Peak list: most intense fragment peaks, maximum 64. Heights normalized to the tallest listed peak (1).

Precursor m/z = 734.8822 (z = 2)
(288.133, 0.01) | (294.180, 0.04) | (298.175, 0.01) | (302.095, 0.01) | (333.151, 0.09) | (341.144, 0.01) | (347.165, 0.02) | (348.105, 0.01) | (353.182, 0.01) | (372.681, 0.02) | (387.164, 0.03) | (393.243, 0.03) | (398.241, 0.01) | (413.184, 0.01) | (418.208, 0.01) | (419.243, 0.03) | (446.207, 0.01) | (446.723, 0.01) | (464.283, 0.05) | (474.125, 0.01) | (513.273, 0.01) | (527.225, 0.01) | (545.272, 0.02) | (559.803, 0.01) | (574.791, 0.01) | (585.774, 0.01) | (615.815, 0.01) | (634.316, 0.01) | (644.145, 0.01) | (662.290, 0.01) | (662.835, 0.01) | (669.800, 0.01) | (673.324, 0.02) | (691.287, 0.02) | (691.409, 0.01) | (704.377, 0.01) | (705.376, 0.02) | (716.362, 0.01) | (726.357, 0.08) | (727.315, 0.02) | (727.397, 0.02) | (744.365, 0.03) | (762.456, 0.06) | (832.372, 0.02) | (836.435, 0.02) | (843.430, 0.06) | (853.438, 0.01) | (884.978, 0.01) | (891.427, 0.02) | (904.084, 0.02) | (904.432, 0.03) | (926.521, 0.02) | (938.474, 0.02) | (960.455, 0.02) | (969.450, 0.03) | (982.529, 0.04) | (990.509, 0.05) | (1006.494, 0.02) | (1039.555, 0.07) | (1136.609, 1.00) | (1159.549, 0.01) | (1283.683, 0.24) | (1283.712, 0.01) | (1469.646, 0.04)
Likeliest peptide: ANFPGGYANLAVFK, probability 0.99
Chemical formula: C70H101N17O18; Calculated mass: 1467.7510 Da; Precursor mass error: -0.8 ppm; Intensity explained: 65%; Bonds covered: 9 of 13; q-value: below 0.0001; Species: Caulobacter vibrioides
Identified fragments:
294.180: y2
393.243: y3
464.283: y4
691.409: y6
762.456: y7
982.529: y9
1039.555: y10
1136.609: y11
1283.683: y12
333.151: b3
413.184: b4-NH3
527.225: b6-NH3
726.357: p-NH3 2+
398.241: NLAV internal

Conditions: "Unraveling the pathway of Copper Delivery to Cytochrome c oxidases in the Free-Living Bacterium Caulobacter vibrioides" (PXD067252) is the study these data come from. The sample derives from Caulobacter vibrioides NA1000. Recorded for this sample: strain: NA1000; material: whole cells. Peptides were generated by digestion with trypsin. MS/MS acquired on timsTOF Pro.